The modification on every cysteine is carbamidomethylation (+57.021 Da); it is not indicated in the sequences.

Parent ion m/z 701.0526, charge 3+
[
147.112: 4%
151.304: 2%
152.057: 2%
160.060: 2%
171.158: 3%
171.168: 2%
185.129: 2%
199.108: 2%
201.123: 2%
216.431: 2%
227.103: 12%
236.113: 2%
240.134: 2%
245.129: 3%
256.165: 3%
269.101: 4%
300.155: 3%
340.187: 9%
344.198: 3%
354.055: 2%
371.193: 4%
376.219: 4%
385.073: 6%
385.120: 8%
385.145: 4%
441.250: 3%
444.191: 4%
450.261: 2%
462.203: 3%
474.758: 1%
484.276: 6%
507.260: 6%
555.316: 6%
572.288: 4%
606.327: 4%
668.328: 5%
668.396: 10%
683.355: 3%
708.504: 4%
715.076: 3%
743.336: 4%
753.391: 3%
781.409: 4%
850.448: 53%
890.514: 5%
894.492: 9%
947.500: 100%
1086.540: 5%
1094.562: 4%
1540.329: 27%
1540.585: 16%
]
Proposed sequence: LAALDLAPELFPPFVMAGTK
Posterior probability: 98%
Runners-up: none
Theoretical neutral mass: 2100.1329 Da | Intensity explained: 65% | Source protein: Carbohydrate kinase, FGGY family protein (FUT82_04330, A0A0B7GVZ8) | Residues: 158-177 | Observed mass: 2100.136 Da
Ion assignments: y9 947.500 | y8 850.448 | int PE 227.103 | b7 668.396 | b9 894.492 | int PEL 340.187 | y5 507.260 | b5 484.276 | y10 1094.562 | int PPFVM 572.288 | int AALD 371.193 | y6 606.327 | y4 376.219 | y1 147.112 | y7 753.391 | int PFV 344.198 | int PPFV 441.250 | int ALD 300.155 | y5-18^2 245.129 | b3 256.165 | int PE-28 199.108 | b2 185.129

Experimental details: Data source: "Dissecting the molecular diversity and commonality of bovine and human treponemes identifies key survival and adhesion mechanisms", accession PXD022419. Recorded for this sample: organism: Treponema phagedenis; material: cell pellet. Digestion was done with trypsin. Which instrument? Q Exactive.